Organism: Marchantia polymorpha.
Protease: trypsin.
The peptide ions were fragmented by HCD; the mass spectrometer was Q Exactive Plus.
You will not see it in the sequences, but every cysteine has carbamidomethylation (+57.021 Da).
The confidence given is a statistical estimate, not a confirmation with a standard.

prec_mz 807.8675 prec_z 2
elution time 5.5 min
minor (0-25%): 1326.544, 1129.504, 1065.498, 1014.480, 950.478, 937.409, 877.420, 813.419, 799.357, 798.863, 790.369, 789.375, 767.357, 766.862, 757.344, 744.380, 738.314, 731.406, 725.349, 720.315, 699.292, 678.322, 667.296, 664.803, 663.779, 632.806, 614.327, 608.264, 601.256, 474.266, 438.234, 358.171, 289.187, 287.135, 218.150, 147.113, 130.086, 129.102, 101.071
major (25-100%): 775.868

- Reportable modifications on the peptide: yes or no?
  Yes, specifically oxidation on M11.

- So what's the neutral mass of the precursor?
  Take the m/z, subtract 1.00728, multiply what remains by 2, and you get 1613.720 Da.

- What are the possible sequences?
    TGQAQDHAQGM[+15.9949]GQAAK, probability 0.99

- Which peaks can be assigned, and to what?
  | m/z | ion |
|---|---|
| 101.071 | Q immonium |
| 129.102 | y_1-H2O+ |
| 130.086 | y_1-NH3+ |
| 147.113 | y_1+ |
| 218.150 | y_2+ |
| 287.135 | b_3+ |
| 289.187 | y_3+ |
| 358.171 | b_4+ |
| 474.266 | y_5+ |
| 601.256 | b_6+ |
| 614.327 | y_7-CH4SO+ |
| 632.806 | y_13-CH4SO++ |
| 663.779 | b_13++ |
| 664.803 | y_13++ |
| 678.322 | y_7+ |
| 699.292 | b_14++ |
| 738.314 | b_7+ |
| 757.344 | y_15++ |
| 775.868 | precursor-CH4SO++ |
| 798.863 | precursor-H2O++ |
| 799.357 | precursor-NH3++ |
| 813.419 | y_9-CH4SO+ |
| 877.420 | y_9+ |
| 937.409 | b_9+ |
| 950.478 | y_10-CH4SO+ |
| 1014.480 | y_10+ |
| 1065.498 | y_11-CH4SO+ |
| 1129.504 | y_11+ |
| 1326.544 | b_13+ |

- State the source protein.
  Uncharacterized protein (AXG93_4360s1010, A0A176W2R1), residues 28 to 43 (shared; other genes: 6).

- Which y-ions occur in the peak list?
  y1, y2, y3, y5, y7, y9, y10, y11, y13 and y15.

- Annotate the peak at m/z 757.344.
  Peak m/z 757.344 -> y_15++: the last 15 residues (GQAQDHAQGMGQAAK), charge 2+.

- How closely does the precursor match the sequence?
  The calculated m/z is 807.8681, so the error is -0.7 ppm.